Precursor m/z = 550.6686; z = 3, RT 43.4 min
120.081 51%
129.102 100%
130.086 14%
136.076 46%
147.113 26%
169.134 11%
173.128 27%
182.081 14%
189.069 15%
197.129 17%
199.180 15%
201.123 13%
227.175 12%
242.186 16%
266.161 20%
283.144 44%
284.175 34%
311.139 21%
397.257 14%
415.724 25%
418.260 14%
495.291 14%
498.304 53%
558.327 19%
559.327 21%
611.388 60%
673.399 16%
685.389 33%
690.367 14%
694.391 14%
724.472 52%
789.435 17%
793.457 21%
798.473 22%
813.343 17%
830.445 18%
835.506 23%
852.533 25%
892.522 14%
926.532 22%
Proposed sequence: IKLDQSLQIITLHK (firm)
Modified residues: none | Elemental formula: C75H132N20O21 | Error: -2.2 ppm | Explained intensity: 59% | Cleavages seen: 9 of 13 | Source protein: Papilin (PSYICH_LOCUS11658, A0A9P0D704) | Neutral mass: 1648.984 Da | Order not fixed by the main ion series: I1-K2, L3-S6
Peak annotations: 129.10 y(1)-H2O, 130.09 y(1)-NH3, 147.11 y(1), 169.13 b(3)-H2O^2, 173.13 internal-SL-CO, 199.18 internal-II-CO, 201.12 internal-SL, 227.18 internal-II, 242.19 b(2), 266.16 y(2)-H2O, 284.18 y(2), 397.26 y(3), 418.26 y(7)-NH3^2, 498.30 y(4), 611.39 y(5), 685.39 b(6), 724.47 y(6), 798.47 b(7), 835.51 y(7)-NH3, 852.53 y(7), 926.53 b(8)

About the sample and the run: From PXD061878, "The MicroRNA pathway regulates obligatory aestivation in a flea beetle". The analysed material came from Psylliodes chrysocephalus. Recorded for this sample: material: whole body, adult females (pool of 4). The enzyme used for digestion was trypsin. Run on Q Exactive, fragmented with HCD.